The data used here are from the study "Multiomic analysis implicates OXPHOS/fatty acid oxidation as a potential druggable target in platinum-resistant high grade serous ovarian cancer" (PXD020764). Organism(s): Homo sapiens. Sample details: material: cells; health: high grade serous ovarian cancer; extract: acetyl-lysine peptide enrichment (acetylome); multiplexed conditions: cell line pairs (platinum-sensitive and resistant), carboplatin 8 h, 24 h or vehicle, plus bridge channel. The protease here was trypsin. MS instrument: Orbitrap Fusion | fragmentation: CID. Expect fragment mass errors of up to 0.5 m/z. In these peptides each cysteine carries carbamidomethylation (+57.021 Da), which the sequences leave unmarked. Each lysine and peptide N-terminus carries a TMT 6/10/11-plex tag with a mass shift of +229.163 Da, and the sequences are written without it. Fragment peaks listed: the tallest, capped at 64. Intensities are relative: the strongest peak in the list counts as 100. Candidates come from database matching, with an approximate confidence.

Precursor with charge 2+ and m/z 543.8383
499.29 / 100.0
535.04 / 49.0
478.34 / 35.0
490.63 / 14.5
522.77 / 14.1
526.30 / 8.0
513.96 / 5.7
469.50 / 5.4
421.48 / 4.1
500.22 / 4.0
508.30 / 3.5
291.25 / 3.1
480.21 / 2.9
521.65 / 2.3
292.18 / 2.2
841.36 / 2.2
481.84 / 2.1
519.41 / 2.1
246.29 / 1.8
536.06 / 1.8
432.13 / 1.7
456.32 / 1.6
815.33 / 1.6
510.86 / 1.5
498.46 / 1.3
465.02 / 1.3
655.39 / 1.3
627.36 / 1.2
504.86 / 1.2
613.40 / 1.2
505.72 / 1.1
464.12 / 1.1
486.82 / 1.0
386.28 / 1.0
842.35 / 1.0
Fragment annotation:
| m/z | ion |
|---|---|
| 499.29 | b2 +RL |
| 841.36 | b5 +RGE |
| 535.04 | parent-H2O++ |
| 500.22 | b2 iso1 |
| 842.35 | b5 iso1 |
Assignment: RLRGEAR - probable, 85% or anything else - outside chance, 15%
PTMs: only the fixed ones
Theoretical neutral mass: 1085.6621 Da
Precursor mass error: -0.0 ppm
Bonds covered: 2 of 6
Species: Homo sapiens
Neutral mass: 1085.662 Da
Stretches of unproven order: R1-L2, R3-E5, A6-R7